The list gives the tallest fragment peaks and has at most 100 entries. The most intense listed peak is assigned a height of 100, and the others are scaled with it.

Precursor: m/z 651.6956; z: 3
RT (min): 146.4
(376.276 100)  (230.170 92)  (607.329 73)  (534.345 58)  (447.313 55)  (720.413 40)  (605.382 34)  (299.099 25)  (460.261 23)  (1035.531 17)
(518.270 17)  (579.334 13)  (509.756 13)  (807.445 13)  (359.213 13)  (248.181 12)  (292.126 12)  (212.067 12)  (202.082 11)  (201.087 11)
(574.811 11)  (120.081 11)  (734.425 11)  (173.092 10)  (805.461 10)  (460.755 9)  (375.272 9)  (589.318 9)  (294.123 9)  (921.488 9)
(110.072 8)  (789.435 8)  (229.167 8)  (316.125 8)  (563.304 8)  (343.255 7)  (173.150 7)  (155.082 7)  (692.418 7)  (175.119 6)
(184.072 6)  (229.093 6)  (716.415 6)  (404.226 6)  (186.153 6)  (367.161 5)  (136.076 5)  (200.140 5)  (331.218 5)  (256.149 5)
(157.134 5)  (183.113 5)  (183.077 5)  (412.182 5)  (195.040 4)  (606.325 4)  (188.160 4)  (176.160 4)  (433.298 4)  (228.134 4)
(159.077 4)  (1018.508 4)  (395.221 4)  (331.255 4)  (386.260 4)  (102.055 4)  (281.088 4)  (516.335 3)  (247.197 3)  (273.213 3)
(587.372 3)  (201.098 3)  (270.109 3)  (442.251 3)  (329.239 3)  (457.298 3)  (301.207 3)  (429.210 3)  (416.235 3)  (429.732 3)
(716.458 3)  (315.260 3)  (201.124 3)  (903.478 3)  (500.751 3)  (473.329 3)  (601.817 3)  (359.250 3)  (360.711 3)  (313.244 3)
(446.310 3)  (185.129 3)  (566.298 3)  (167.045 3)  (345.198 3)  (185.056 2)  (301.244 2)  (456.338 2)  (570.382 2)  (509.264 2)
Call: (tmt)-ETFISNNLAEASAK(tmt), high, 99%
PTMs: a TMT 6/10/11-plex tag on the N-terminus and a TMT 6/10/11-plex tag on K14
Elemental formula: C80[13C]8H143N19[15N]2O28
Matched intensity: 69%
Bonds covered: 13 of 13
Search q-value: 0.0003
Protein match: ATP synthase subunit b', chloroplastic (atpF2, Q4G3A0)
Protein positions: 58-71
Peak assignments:
y1: 376.28
y2: 447.31
y3: 534.35
y4: 605.38
y5: 734.43
y6: 805.46
b1: 359.21
b2: 460.26
b3: 607.33
b4: 720.41
b5: 807.45
b6: 921.49
b7: 1035.53
y1-NH3: 359.25
y3-H2O: 516.34
y4-H2O: 587.37
y5-H2O: 716.42
b2-H2O: 442.25
b3-H2O: 589.32
b5-H2O: 789.44
b6-H2O: 903.48
b7-NH3: 1018.51
a1: 331.22
a3: 579.33
a4: 692.42
LA-CO internal: 157.13
AS internal: 159.08
AE-CO internal: 173.09
AE-H2O internal: 183.08
IS-H2O internal: 183.11
SN-H2O internal: 184.07
LA internal: 185.13
NL-CO internal: 200.14
AE internal: 201.09
NN-CO internal: 201.10
IS internal: 201.12
SN internal: 202.08
NL internal: 228.13
NN internal: 229.09
SNN internal: 316.13
ISNN internal: 429.21
imm E: 102.06
imm F: 120.08
intact tag: 230.17

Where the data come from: The specimen is from Emiliania huxleyi. Protein digestion was performed with trypsin. Tandem mass spectra were obtained on Q Exactive HF by means of HCD fragmentation.